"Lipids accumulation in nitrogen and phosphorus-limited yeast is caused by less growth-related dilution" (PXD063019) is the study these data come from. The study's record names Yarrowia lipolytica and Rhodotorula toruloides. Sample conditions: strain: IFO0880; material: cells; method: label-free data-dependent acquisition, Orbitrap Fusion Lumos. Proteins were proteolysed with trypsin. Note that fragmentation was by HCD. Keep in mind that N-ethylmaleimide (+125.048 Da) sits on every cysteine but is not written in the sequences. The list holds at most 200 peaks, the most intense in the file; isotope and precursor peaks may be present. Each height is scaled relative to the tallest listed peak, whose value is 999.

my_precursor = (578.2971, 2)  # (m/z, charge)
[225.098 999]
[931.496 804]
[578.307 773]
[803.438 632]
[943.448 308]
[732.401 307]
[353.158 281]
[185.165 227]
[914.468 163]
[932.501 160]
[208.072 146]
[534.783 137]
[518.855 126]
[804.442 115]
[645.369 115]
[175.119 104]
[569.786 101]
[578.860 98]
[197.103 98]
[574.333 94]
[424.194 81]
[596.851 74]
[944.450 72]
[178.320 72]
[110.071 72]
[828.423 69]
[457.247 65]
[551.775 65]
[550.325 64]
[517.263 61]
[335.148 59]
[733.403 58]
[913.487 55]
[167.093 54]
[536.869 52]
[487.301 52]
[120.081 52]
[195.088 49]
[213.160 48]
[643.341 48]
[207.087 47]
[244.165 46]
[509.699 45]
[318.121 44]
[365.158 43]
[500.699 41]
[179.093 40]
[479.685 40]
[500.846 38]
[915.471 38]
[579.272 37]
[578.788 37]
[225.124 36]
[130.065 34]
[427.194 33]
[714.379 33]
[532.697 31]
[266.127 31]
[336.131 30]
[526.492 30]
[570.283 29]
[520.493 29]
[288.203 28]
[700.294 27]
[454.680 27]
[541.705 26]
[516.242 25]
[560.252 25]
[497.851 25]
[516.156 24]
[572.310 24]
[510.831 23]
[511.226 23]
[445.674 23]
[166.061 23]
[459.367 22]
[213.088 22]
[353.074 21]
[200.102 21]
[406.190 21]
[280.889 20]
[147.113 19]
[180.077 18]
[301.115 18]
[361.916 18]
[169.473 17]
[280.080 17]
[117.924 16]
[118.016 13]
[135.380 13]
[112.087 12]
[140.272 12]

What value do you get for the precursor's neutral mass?
Subtract 1.00728 from the m/z and multiply the result by 2: 1154.580 Da.

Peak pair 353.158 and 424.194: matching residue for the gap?
The two peaks differ by 71.036; this matches alanine (A), residue mass 71.037.

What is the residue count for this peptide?
Its length is 12 residues.

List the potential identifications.
SHQASASGAALR (very high)

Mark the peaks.
immonium H at 110.07 | immonium R-NH3 at 112.09 | y1 at 175.12 | a2 at 197.10 | int QA at 200.10 | b2-H2O at 207.09 | b2 at 225.10 | int HQ at 266.13 | y2 at 288.20 | b7^2+ at 335.15 | b3-NH3 at 336.13 | b3 at 353.16 | b4 at 424.19 | y10-H2O^2+ at 457.25 | y5 at 487.30 | b5 at 511.23 | y11^2+ at 534.78 | prec-NH3^2+ at 569.79 | prec-NH3^2+ isotope at 570.28 | y6 at 574.33 | y7 at 645.37 | y8 at 732.40 | y8 isotope at 733.40 | y9 at 803.44 | y9 isotope at 804.44 | y10-H2O at 913.49 | y10-NH3 at 914.47 | y10-NH3 isotope at 915.47 | y10 at 931.50 | y10 isotope at 932.50

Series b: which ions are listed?
b2, b3, b4, b5 and b7.

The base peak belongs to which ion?
At m/z 225.098: b2, corresponding to the first 2 residues (SH), charge 1+.

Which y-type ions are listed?
y1, y2, y5, y6, y7, y8, y9, y10 and y11.